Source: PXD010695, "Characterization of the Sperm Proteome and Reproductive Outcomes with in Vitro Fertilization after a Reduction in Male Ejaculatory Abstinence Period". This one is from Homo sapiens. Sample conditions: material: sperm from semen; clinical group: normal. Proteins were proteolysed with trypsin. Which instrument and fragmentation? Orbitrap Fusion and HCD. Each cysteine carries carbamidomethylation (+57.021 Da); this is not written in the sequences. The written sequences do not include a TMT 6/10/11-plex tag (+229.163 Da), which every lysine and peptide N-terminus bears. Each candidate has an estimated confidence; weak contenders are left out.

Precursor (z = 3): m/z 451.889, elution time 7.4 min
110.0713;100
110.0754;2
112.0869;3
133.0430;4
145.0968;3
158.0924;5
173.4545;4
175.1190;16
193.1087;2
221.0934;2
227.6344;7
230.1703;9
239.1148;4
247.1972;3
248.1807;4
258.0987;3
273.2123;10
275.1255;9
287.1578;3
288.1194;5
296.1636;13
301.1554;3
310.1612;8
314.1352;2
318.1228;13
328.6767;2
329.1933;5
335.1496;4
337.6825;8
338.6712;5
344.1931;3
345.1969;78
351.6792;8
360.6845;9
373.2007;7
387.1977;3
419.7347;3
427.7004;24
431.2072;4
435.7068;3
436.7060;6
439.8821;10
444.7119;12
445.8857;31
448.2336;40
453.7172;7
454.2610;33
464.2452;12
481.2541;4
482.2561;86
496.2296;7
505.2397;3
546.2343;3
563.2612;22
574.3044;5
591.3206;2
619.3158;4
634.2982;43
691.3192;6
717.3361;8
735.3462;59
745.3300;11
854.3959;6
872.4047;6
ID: DHHTADLCR
Posterior probability: 99%
PTMs: only the fixed ones
Share of listed intensity explained: 84%
Backbone bonds with an ion: 8 of 8
Source protein: Protein-glutamine gamma-glutamyltransferase 2 (TGM2, P21980)
Residues: 20-28
Residues whose order the peaks leave open: none
Peak annotations: immonium H (110.0713), b2 (482.2561), b1 (345.1969), y6 (735.3462), y5 (634.2982), y3 (448.2336), a2 (454.2610), precursor-H2O+++ (445.8857), y7-H2O++ (427.7004), y4 (563.2612), y1 (175.1190), y2-NH3 (318.1228), b6-H2O++ (444.7119), b2-H2O (464.2452), b4++ (360.6845), int. HH (275.1255), tag ion (230.1703), b4-H2O++ (351.6792), b3++ (310.1612), y6-H2O (717.3361), y8-H2O++ (496.2296), b6++ (453.7172), y7 (872.4047), y7-H2O (854.3959), y7++ (436.7060), y1-NH3 (158.0924), int. TAD (288.1194), y2 (335.1496), y3-NH3 (431.2072), int. HT (239.1148), immonium C(cam) (133.0430), b3 (619.3158), immonium R-NH3 (112.0869), b5-H2O++ (387.1977), y4-NH3 (546.2343), b3-H2O++ (301.1554), y8++ (505.2397), a3 (591.3206)